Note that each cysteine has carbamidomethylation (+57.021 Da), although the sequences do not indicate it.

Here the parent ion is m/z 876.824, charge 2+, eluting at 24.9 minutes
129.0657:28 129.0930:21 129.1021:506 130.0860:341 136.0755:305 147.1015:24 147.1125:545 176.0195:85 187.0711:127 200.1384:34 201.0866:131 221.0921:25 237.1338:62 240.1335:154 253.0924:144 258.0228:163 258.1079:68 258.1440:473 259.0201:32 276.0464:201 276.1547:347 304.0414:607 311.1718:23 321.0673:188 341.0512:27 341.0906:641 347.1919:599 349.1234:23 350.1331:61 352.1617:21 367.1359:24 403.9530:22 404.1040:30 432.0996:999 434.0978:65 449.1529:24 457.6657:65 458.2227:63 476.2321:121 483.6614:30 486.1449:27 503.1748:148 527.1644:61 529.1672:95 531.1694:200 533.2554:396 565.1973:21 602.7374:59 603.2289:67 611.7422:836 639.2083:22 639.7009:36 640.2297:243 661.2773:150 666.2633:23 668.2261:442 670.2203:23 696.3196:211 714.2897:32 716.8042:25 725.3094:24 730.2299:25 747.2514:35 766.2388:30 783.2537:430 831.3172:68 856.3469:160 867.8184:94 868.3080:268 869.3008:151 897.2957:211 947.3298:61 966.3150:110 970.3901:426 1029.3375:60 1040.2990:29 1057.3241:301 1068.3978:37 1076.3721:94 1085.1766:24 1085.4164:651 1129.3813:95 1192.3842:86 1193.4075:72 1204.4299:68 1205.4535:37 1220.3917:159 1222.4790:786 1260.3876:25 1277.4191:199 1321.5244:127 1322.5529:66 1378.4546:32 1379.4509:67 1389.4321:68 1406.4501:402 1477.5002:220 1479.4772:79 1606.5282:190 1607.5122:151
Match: CCQ[-17.0265]VHDNCYGEAEK - 90%
Molecular formula: C69H101N21O27S3; Intensity explained: 78%; Cleavages seen: 12 of 13; Observed mass: 1751.633 Da; Order not fixed by the main ion series: none
Labelled peaks:
432.0996: b3
611.7422: y10++
1222.4790: y10
1085.4164: y9
347.1919: y3
147.1125: y1
129.1021: y1-H2O
258.1440: y2-H2O
668.2261: b5
783.2537: b6
970.3901: y8
1406.4501: b11
533.2554: y5
276.1547: y2
130.0860: y1-NH3
136.0755: imm(Y)
1057.3241: b8
868.3080: prec-NH3++
640.2297: a5
1477.5002: b12
696.3196: y6
897.2957: b7
531.1694: b4
1277.4191: b10
1606.5282: b13
321.0673: b2
856.3469: y7
1220.3917: b9
869.3008: a7
661.2773: y11++
503.1748: a4
253.0924: internal HD
201.0866: internal EA
187.0711: internal GE
476.2321: y4
529.1672: b8++
867.8184: prec-H2O++
258.1079: internal GEA
1389.4321: b11-NH3
603.2289: y10-NH3++
458.2227: y4-H2O
237.1338: internal VH
527.1644: internal HDNC
350.1331: internal YGE
1029.3375: a8
602.7374: y10-H2O++
1205.4535: y10-NH3
1068.3978: y9-NH3
1378.4546: a11
404.1040: a3
1040.2990: b8-NH3
1260.3876: b10-NH3
221.0921: internal YG
449.1529: b7++
367.1359: internal HDN
639.2083: b10++
352.1617: internal VHD

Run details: The study covers Naja mossambica and Naja nigricincta nigricincta. Recorded for this sample: material: venom; extract: unstained SDS-PAGE, in-gel trypsin digestion; method: DDA re-run with precursor exclusion list. The proteins had been digested by trypsin.